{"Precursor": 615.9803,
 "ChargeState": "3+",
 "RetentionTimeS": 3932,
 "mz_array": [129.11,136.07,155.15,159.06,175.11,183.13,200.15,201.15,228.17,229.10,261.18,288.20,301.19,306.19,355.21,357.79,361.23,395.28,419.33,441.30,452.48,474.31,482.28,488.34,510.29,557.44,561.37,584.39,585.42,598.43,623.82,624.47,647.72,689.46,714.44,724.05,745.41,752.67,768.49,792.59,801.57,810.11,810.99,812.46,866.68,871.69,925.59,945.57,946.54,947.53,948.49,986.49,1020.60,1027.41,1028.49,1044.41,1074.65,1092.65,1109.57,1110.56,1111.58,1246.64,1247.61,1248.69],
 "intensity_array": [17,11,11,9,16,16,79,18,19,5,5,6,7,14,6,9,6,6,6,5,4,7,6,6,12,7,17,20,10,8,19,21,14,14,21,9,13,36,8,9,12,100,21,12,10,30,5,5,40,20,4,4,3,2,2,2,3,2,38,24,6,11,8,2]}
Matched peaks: 136.07 -> Y immonium, 159.06 -> W immonium, 175.11 -> y1, 200.15 -> a2, 228.17 -> b2, 288.20 -> y2, 474.31 -> y3, 561.37 -> y4, 623.82 -> y10++, 689.46 -> y5, 724.05 -> y12++, 752.67 -> y13++, 810.11 -> y14++, 866.68 -> y15++, 946.54 -> y8, 947.53 -> y8 iso1, 1044.41 -> b10, 1092.65 -> y9-NH3, 1109.57 -> y9, 1110.56 -> y9 iso1, 1246.64 -> y10, 1247.61 -> y10 iso1
Best candidate: NLDGSIHYGSLQSWLR
ID confidence: 99%
Modified residues: none; Chemical formula: C82H124N24O25; Monoisotopic mass: 1844.9169 Da; Error: +1.1 ppm; Share of listed intensity explained: 56%; Backbone bonds with an ion: 13 of 15; Species: Mus musculus; Residues the ladder does not order: S5-I6, G9-S10

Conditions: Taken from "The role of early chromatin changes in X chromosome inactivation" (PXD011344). This sample is of Mus musculus origin. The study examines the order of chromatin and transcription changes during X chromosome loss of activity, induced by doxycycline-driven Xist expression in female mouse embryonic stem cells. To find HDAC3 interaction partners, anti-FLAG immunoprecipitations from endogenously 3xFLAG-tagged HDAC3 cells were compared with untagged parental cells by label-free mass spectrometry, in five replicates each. Experimental condition: strain: TX1072 female embryonic stem cell line or derived clone; material: embryonic stem cell nuclear extract; extract: anti-FLAG immunoprecipitation, on-bead digest. The peptides come from proteins digested with trypsin. Fragmentation: HCD; instrument: Orbitrap Fusion. Fragments were measured at unit resolution, so match them within 0.5 m/z.